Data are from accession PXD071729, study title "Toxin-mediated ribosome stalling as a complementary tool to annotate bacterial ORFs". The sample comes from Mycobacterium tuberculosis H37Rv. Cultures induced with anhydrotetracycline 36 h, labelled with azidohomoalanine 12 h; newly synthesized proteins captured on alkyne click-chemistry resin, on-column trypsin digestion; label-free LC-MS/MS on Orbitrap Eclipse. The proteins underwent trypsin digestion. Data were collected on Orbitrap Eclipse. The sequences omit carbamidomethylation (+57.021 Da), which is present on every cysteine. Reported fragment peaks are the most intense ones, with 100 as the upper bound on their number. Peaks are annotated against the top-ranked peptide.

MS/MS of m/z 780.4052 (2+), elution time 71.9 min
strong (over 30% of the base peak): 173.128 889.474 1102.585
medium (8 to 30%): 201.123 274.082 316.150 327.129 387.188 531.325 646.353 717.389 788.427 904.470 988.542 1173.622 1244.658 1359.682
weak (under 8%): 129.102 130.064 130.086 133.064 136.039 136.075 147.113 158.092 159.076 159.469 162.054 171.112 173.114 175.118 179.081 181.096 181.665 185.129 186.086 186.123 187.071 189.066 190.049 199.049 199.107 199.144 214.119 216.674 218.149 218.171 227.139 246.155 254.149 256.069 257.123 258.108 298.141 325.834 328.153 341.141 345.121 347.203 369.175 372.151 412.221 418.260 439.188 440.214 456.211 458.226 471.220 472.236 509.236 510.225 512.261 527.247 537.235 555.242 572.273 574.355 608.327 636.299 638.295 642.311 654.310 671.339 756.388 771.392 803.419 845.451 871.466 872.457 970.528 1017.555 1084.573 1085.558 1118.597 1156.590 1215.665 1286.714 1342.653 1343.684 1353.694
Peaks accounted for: 175.118 is y1, 246.155 is y2, 347.203 is y3, 531.325 is y5, 646.353 is y6, 717.389 is y7, 788.427 is y8, 889.474 is y9, 988.542 is y10, 1102.585 is y11, 1173.622 is y12, 1244.658 is y13, 1359.682 is y14, 201.123 is b2, 316.150 is b3, 387.188 is b4, 458.226 is b5, 572.273 is b6, 671.339 is b7, 158.092 is y1-NH3, 871.466 is y9-H2O, 970.528 is y10-H2O, 1084.573 is y11-H2O, 1085.558 is y11-NH3, 1156.590 is y12-NH3, 1342.653 is y14-NH3, 298.141 is b3-H2O, 369.175 is b4-H2O, 440.214 is b5-H2O, 555.242 is b6-NH3, 654.310 is b7-NH3, 173.128 is a2, 771.392 is precursor-H2O^2, 159.076 is int. DA-CO, 185.129 is int. LA, 186.086 is int. AN, 186.123 is int. NV-CO, 187.071 is int. DA, 214.119 is int. NV, 257.123 is int. AAN, 258.108 is int. DAA, 372.151 is int. DAAN
Matches:
1. SIDAANVTAADLATAR [99%]
PTMs: none | Formula: C64H110N20O25 | Calculated mass: 1558.7951 Da | Precursor error: +0.5 ppm | Share of listed intensity explained: 71% | Species: Mycobacterium tuberculosis | Measured neutral mass: 1558.796 Da | Order not fixed by the main ion series: S1-I2, L12-A13